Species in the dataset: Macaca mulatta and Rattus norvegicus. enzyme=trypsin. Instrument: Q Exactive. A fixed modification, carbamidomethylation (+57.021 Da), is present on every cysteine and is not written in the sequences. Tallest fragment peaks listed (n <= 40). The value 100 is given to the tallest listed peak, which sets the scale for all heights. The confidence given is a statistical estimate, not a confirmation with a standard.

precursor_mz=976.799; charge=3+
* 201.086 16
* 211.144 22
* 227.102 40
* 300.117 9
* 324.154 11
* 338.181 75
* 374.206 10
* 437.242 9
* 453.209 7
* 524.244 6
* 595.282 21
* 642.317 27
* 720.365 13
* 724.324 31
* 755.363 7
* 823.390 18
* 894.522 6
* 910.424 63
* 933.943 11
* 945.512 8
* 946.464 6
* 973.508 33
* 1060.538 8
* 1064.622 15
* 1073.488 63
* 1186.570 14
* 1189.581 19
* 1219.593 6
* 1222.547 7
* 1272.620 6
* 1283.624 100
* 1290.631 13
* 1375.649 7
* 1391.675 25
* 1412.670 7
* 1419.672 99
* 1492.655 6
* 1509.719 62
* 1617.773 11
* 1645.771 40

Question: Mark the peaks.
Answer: y(2)+ +YR at 338.18; y(3)+ +D at 453.21; y(4)+ +A at 524.24; y(5)+ +A at 595.28; y(6)+ +E at 724.32; y(7)+ +V at 823.39; y(8)+ +S at 910.42; y(9)+ +Y at 1073.49; y(10)+ +L at 1186.57; y(11)+ +P at 1283.62; y(11)++ at 642.32; y(12)+ +E at 1412.67; y(13)+ +P at 1509.72; y(13)++ at 755.36; b(2)+ +AE at 201.09; b(6)+ at 720.37; b(9)+ +GPV at 973.51; b(10)+ +S at 1060.54; b(11)+ +E at 1189.58; b(12)+ +T at 1290.63; b(13)+ +E at 1419.67; b(15)+ +PE at 1645.77; b(12)-H2O+ at 1272.62; a(9)+ at 945.51; a(13)+ at 1391.68; a(15)+ at 1617.77; int PL at 211.14; int EP at 227.10; int PEP at 324.15; int PLY at 374.21; int PEPL at 437.24

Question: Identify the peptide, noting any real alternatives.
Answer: AELSYRGPVSETEPEPLYSVEAADYR
Confidence: very high

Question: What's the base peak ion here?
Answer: That's y(11)+ at m/z 1283.624, in other words the last 11 residues (PLYSVEAADYR), charge 1+.

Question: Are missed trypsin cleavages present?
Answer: Uncut after R6; total 1.

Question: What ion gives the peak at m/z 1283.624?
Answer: Assignment for m/z 1283.624: y(11)+, i.e. the last 11 residues (PLYSVEAADYR), charge 1+.

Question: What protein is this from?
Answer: Src substrate cortactin (CTTN, A0A1D5RDP4, Macaca mulatta), residues 445 to 470.